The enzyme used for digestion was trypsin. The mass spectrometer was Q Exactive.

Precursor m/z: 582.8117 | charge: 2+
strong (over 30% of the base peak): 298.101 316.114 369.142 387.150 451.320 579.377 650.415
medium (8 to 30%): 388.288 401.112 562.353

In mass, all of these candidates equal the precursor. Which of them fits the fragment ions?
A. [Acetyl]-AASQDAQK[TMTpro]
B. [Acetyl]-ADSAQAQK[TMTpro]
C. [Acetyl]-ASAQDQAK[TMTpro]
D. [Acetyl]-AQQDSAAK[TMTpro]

Answer: B

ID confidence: 0.99
Peak annotations: 298.10 is b3-H2O, 316.11 is b3, 369.14 is b4-H2O, 387.15 is b4, 451.32 is y1, 562.35 is y2-NH3, 579.38 is y2, 650.42 is y3